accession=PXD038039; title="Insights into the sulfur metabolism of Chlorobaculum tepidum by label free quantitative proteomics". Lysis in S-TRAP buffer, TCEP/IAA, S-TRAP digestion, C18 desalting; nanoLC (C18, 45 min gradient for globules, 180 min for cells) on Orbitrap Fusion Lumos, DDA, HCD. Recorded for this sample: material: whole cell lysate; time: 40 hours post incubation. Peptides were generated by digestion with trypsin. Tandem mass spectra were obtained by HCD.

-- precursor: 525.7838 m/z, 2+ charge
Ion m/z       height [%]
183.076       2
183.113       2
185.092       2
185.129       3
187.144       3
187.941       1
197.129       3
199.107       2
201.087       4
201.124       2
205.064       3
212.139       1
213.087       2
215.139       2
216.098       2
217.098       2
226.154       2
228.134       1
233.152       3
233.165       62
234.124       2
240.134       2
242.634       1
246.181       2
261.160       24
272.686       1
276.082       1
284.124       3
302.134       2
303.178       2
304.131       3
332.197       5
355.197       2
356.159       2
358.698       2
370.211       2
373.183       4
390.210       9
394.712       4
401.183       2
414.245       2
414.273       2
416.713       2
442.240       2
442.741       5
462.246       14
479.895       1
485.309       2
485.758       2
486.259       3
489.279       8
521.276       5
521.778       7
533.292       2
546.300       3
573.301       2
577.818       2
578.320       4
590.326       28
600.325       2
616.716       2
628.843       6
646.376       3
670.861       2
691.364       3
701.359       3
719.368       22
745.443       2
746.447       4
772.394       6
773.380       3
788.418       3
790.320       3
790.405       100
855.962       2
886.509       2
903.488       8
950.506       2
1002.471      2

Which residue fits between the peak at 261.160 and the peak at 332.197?
Observed difference: 71.037. Matching residue: alanine (A). Residue mass: 71.037.

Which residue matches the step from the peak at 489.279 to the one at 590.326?
A residue mass of 101.048, that of threonine (T), matches the observed gap of 101.047.

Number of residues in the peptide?
The peptide is 9 residues long.

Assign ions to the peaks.
  790.405 y7
  233.165 a2
  590.326 y5
  261.160 b2
  719.368 y6
  390.210 y3
  903.488 y8
  489.279 y4
  772.394 y7-H2O
  332.197 b3
  373.183 y3-NH3
  201.087 internal-AE
  701.359 y6-H2O
  284.124 internal-AET-H2O
  773.380 y7-NH3
  185.129 internal-LA
  302.134 internal-AET
  183.113 internal-TV-H2O
  201.124 internal-TV
  216.098 internal-SQ
  303.178 y2
  573.301 y5-NH3
  183.076 internal-AE-H2O

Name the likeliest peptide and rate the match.
FLAETVSQR
Chance of being right: 0.99
Other contenders: none in contention
Looks chimeric with: VGM[+15.9949]VLEGTVK/2 at m/z 524.79, with y2 246.181, b3 304.131, y5 533.292, y6 646.376, y7 745.443